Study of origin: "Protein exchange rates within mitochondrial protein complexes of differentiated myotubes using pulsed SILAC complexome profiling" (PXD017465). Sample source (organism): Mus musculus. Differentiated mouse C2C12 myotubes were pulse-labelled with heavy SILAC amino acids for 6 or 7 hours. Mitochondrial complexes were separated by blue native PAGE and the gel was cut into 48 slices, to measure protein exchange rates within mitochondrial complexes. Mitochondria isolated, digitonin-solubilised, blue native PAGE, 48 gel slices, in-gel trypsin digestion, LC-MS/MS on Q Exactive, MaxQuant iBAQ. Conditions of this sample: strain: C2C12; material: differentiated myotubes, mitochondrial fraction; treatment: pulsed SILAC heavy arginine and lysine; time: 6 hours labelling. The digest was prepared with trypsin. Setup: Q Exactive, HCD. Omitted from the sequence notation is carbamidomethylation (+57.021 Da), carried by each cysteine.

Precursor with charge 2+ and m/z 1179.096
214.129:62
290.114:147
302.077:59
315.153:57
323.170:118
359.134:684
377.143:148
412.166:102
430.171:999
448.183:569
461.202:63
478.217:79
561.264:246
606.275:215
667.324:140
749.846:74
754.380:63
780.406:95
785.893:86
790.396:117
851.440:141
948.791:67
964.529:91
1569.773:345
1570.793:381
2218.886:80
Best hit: [Formyl]-NFSAIINPPQACILAIGASEDK
Probability correct: 0.40
Assignments:
430.17	b4-H2O
359.13	b3-H2O
448.18	b4
1569.77	y15
561.26	b5
606.28	y6
377.14	b3
290.11	b2
667.32	int. PPQACI
323.17	int. PPQ
790.40	y8
478.22	y4